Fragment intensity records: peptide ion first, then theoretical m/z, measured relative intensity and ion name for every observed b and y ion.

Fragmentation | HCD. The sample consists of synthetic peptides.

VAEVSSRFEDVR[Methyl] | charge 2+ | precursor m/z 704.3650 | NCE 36
> 171.113[7] (b2)
> 189.135[15] (y1)
> 288.203[100] (y2)
> 300.155[9] (b3)
> 403.230[1] (y3)
> 554.791[5] (y9(2+))
> 679.341[3] (y5)
> 729.389[3] (b7)
> 1005.500[3] (b9)
> 1120.527[82] (b10)
> 1219.595[1] (b11)
> 1237.617[1] (y10)

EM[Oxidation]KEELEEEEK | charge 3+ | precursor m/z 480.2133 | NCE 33
> 147.113[30] (y1)
> 276.155[43] (y2)
> 277.085[3] (b2)
> 388.687[4] (y6(2+))
> 405.198[19] (y3)
> 453.209[3] (y7(2+))
> 534.241[68] (y4)
> 581.777[9] (y9(2+))
> 655.295[4] (y10(2+))
> 663.283[100] (y5)
> 776.367[18] (y6)
> 905.410[4] (y7)
> 1034.435[3] (b8)

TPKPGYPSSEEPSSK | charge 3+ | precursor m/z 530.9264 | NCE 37
> 147.113[6] (y1)
> 199.108[6] (b2)
> 209.618[3] (y4(2+))
> 234.145[14] (y2)
> 321.177[11] (y3)
> 322.674[2] (b6(2+))
> 327.203[6] (b3)
> 371.200[2] (b7(2+))
> 414.716[1] (b8(2+))
> 418.230[100] (y4)
> 424.255[2] (b4)
> 474.219[19] (y9(2+))
> 481.277[7] (b5)
> 547.272[16] (y5)
> 632.788[2] (y12(2+))
> 644.340[68] (b6)
> 676.315[11] (y6)
> 696.836[1] (y13(2+))
> 763.347[31] (y7)
> 828.425[2] (b8)
> 850.379[37] (y8)
> 947.432[11] (y9)
> 1264.569[1] (y12)

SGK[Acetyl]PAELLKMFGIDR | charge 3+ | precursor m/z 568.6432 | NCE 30
> 145.061[1] (b2)
> 175.119[2] (y1)
> 315.166[22] (b3)
> 433.731[1] (y7(2+))
> 460.251[3] (y4)
> 546.815[2] (y9(2+))
> 607.320[5] (y5)
> 611.337[3] (y10(2+))
> 646.855[6] (y11(2+))
> 695.382[100] (y12(2+))
> 738.360[8] (y6)
> 780.434[4] (y13(2+))
> 808.945[1] (y14(2+))
> 866.455[7] (y7)
> 979.539[4] (y8)
> 1092.623[2] (y9)

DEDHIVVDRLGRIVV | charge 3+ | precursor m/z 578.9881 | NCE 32
> 118.086[4] (y1)
> 217.155[2] (y2)
> 245.077[16] (b2)
> 360.104[4] (b3)
> 406.777[33] (y7(2+))
> 464.290[7] (y8(2+))
> 497.163[28] (b4)
> 513.825[27] (y9(2+))
> 543.361[4] (y5)
> 563.359[99] (y10(2+))
> 610.247[14] (b5)
> 619.901[100] (y11(2+))
> 656.445[6] (y6)
> 688.430[50] (y12(2+))
> 709.315[5] (b6)
> 745.944[50] (y13(2+))
> 808.384[2] (b7)
> 810.465[2] (y14(2+))
> 812.547[1] (y7)
> 923.411[3] (b8)

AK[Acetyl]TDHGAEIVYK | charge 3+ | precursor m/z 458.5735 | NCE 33
> 147.113[33] (y1)
> 242.150[18] (b2)
> 298.145[8] (b5(2+))
> 310.176[57] (y2)
> 326.189[3] (y5(2+))
> 326.656[9] (b6(2+))
> 362.175[3] (b7(2+))
> 409.245[13] (y3)
> 426.696[6] (b8(2+))
> 458.748[100] (y8(2+))
> 516.261[11] (y9(2+))
> 566.785[35] (y10(2+))
> 651.371[5] (y5)
> 651.838[22] (y11(2+))
> 722.408[4] (y6)
> 723.342[3] (b7)
> 779.430[21] (y7)
> 852.385[17] (b8)
> 916.489[4] (y8)
> 965.469[10] (b9)
> 1064.537[3] (b10)

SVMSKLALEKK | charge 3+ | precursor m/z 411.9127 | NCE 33
> 147.113[71] (y1)
> 187.108[49] (b2)
> 275.208[66] (y2)
> 404.250[26] (y3)
> 415.279[23] (y7(2+))
> 458.795[40] (y8(2+))
> 517.334[32] (y4)
> 524.315[52] (y9(2+))
> 573.849[3] (y10(2+))
> 588.372[95] (y5)
> 646.359[4] (b6)
> 701.456[100] (y6)
> 829.551[29] (y7)
> 916.583[48] (y8)